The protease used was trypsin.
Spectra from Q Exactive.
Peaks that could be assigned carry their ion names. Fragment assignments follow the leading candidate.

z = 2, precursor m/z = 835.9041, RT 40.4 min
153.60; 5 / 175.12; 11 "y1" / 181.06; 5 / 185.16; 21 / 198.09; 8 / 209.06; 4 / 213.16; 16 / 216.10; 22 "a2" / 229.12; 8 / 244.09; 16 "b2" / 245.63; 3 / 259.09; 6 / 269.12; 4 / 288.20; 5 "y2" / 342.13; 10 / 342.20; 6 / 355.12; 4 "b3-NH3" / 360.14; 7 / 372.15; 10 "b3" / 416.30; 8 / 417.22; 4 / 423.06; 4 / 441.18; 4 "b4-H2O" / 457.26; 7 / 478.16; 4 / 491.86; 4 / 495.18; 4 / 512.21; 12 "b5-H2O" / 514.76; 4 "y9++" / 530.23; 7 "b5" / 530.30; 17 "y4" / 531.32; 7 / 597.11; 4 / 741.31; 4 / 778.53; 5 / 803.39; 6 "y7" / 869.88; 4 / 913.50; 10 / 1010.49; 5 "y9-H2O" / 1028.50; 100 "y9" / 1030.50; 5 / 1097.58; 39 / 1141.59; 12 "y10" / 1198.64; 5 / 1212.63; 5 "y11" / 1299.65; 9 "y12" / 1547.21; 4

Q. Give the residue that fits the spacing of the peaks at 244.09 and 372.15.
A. The observed gap, 128.06, agrees with the residue mass of glutamine (Q), 128.06.

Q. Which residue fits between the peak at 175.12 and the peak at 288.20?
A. The gap amounts to 113.08; the matching residue is leucine or isoleucine (L/I) at residue mass 113.08.

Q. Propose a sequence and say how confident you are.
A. DQQSALPQSADNQLR (prob. 0.99)

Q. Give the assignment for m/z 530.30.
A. m/z 530.30 corresponds to y4, i.e. the last 4 residues (NQLR), charge 1+.

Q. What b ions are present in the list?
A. b2, b3 and b5.